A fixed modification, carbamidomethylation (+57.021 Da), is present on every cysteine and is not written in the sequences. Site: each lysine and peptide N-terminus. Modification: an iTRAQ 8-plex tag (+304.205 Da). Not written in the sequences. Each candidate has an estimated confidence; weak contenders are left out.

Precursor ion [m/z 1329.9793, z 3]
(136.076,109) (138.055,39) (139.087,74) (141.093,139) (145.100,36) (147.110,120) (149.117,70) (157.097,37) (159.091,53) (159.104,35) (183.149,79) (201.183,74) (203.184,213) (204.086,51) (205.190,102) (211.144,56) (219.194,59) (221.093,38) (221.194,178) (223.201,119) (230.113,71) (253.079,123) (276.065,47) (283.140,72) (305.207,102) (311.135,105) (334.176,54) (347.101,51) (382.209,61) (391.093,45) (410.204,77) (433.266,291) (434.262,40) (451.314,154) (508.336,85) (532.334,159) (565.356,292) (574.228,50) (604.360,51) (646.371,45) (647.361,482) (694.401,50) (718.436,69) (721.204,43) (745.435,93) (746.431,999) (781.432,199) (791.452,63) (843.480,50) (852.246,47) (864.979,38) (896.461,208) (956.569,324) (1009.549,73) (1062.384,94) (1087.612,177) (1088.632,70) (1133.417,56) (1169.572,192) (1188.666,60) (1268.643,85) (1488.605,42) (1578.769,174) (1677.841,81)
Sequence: QVDVPIMTNDDCDAVYGIVGN[-17.0265]GVVCIDSEGGK
P(correct): 0.70
Alternatives: something else (prob. 0.30)
Peak labels:
136.076	imm Y
157.097	int. VG
183.149	int. PI-CO
211.144	int. PI
221.093	int. YG
276.065	int. DC
311.135	int. VGN[-17.0265]G
334.176	int. AVY
347.101	int. CDA
382.209	y5-H2O 2+
391.093	int. DDC
433.266	b1
451.314	y1
508.336	y2
532.334	b2
565.356	y3
647.361	b3
694.401	y4
718.436	a4
746.431	b4
781.432	y5
843.480	b5
896.461	y6
956.569	b6
1009.549	y7
1087.612	b7
1169.572	y8
1188.666	b8
1268.643	y9
1578.769	y13
1677.841	y14

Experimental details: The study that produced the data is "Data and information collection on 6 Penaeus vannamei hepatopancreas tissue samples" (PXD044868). The origin of the sample is Penaeus vannamei. Conditions of this sample: material: hepatopancreas; treatment: white spot syndrome virus infection; time: 12 h post infection. Digest: trypsin. Spectra from Q Exactive HF.